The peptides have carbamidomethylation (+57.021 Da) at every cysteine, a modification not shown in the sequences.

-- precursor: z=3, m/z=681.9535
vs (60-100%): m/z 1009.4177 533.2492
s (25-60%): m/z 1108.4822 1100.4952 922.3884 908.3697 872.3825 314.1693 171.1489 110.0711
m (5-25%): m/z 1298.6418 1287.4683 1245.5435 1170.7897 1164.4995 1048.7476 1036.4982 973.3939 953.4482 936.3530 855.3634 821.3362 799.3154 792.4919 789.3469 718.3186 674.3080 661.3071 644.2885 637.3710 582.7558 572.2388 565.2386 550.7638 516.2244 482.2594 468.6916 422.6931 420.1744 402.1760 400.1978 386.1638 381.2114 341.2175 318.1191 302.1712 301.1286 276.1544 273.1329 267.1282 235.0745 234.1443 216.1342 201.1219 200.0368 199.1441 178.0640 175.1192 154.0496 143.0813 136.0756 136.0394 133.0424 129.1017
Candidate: SM(ox)TYHYHVSTCQPTCR [secure]
Mods: oxidation on M2
Calculated mass: 2042.8397 Da
Bond coverage: 10 of 15
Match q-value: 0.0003
Neutral mass: 2042.839 Da
Residues whose order the peaks leave open: S1-M2, T3-Y6, P13-T14
Peak annotations: y1 175.1192 | y4 533.2492 | y4^2+ 267.1282 | y5 661.3071 | y6 821.3362 | y7 922.3884 | y8 1009.4177 | y9 1108.4822 | y10 1245.5435 | b2 235.0745 | b6 799.3154 | b7 936.3530 | b7^2+ 468.6916 | b14^2+ 855.3634 | y2-NH3 318.1191 | y4-NH3 516.2244 | y5-NH3 644.2885 | a7 908.3697 | internal YH-CO 273.1329 | internal YH 301.1286 | internal YHV 400.1978 | internal TYH 402.1760 | internal TYHY 565.2386 | immonium H 110.0711 | immonium C(cam) 133.0424 | immonium Y 136.0756

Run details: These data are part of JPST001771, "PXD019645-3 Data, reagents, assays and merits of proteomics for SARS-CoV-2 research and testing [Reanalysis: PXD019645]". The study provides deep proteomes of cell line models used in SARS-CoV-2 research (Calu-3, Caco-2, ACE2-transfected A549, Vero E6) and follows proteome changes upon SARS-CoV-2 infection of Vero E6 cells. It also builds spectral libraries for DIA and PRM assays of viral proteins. The protease here was trypsin. Data were collected on Orbitrap Fusion Lumos.